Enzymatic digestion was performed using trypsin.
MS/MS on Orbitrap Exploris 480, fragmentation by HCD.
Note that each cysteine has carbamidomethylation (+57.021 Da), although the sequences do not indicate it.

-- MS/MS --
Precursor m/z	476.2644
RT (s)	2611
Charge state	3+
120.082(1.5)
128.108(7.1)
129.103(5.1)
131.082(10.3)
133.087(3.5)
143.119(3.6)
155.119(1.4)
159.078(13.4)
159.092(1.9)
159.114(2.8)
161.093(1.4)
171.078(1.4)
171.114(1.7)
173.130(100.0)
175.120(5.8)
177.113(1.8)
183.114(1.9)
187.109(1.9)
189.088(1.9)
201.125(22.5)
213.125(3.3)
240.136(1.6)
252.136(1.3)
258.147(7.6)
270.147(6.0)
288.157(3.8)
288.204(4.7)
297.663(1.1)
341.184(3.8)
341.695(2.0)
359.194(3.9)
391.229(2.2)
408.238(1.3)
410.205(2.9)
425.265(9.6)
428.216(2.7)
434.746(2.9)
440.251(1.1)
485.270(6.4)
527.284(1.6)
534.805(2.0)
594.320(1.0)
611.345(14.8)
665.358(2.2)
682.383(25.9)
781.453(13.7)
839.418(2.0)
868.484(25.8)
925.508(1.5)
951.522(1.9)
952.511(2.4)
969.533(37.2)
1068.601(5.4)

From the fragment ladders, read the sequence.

Since the precursor at m/z 476.2644 has charge 3+, its neutral mass is 1425.771 Da.

Stepping through the y ions from the C-terminus, beginning from water plus a proton (19.018):
y1 175.120: +156.102 = R
y2 288.204: +113.084 = L/I
y3 425.265: +137.061 = H
y4 611.345: +186.080 = W
y5 682.383: +71.038 = A
y6 781.453: +99.070 = V
y7 868.484: +87.031 = S
y8 969.533: +101.049 = T
y9 1068.601: +99.068 = V
Whole peptide (MH+) minus the last y ion: 358.18 = an open gap

b series | from N-terminus | start H+ (1.007):
b2 201.125: +200.118 = a gap consistent with L/I + S, or T + V
b3 288.157: +87.032 = S
b4 359.194: +71.037 = A

Result: {200.118}SAVTSVAWHLR, incomplete where a mass is shown. Mass does not tell L from I, so L stands for either.

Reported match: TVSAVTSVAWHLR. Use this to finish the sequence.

The gap of 200.118 is TV, calculated 200.116.
Calculated mass 1425.773 Da; observed 1425.771 Da.

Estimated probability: 0.99
Identified fragments:
  131.082 internal-SA-CO
  143.119 internal-AV-CO
  159.078 internal-SA
  159.092 imm(W)
  159.114 internal-VS-CO
  161.093 internal-TS-CO
  171.078 internal-TS-H2O
  171.114 internal-AV
  173.130 a(2)
  175.120 y(1)
  183.114 b(2)-H2O
  187.109 internal-VS
  189.088 internal-TS
  201.125 b(2)
  240.136 internal-VSA-H2O
  258.147 internal-VSA
  270.147 b(3)-H2O
  288.157 b(3)
  288.204 y(2)
  297.663 y(4)-NH3 2+
  341.184 b(4)-H2O
  341.695 y(5) 2+
  359.194 b(4)
  391.229 y(6) 2+
  408.238 y(3)-NH3
  425.265 y(3)
  434.746 y(7) 2+
  440.251 b(5)-H2O
  485.270 y(8) 2+
  534.805 y(9) 2+
  594.320 y(4)-NH3
  611.345 y(4)
  665.358 y(5)-NH3
  682.383 y(5)
  781.453 y(6)
  868.484 y(7)
  951.522 y(8)-H2O
  952.511 y(8)-NH3
  969.533 y(8)
  1068.601 y(9)